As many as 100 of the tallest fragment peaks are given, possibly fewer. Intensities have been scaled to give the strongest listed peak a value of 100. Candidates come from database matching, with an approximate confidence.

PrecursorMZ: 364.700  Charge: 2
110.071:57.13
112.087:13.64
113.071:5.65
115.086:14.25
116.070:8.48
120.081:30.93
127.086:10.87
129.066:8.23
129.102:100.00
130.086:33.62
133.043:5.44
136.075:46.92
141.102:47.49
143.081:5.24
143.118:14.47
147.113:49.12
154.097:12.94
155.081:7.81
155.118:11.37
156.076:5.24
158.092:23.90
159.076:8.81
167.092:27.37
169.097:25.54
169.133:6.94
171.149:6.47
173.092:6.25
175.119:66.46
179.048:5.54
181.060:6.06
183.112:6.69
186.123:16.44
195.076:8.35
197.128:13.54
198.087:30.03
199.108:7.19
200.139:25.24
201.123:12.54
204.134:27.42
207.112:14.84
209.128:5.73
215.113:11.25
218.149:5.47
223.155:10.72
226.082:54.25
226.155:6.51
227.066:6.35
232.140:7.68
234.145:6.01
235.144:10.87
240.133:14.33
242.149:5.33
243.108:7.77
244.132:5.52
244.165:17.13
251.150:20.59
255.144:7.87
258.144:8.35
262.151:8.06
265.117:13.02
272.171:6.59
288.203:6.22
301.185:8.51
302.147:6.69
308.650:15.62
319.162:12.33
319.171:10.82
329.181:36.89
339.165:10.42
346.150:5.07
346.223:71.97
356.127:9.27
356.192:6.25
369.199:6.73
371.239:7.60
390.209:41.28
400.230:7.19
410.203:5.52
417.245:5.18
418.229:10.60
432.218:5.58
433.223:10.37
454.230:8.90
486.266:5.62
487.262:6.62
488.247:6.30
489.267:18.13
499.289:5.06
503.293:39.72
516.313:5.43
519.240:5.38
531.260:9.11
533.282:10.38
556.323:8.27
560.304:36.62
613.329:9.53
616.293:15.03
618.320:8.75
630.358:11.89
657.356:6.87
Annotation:
y1-18	129.102
y1-17	130.086
a2	141.102
y1	147.113
b2	169.097
y2-18	186.123
y2	204.134
b3	240.133
int. AAV	242.149
y3	319.162
y7(2+)	329.181
y4	418.229
int. PAAVD	454.230
y5	489.267
y6	560.304
y7	657.356
Hits:
1) APAAVDGK, 0.99
PTMs: none
Calculated monoisotopic mass: 727.3865 Da
Matched intensity: 28%
Cleavages seen: 7 of 7
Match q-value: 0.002
Taxon: Bos taurus
Observed mass: 727.385 Da
Residues whose order the peaks leave open: none

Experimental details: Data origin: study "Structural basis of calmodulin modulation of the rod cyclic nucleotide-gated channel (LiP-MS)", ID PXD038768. Sample organism: Bos taurus. The sample: material: rod outer segment membranes. Digestion protease: trypsin. Note that the data were acquired on Orbitrap Exploris 480 with HCD fragmentation.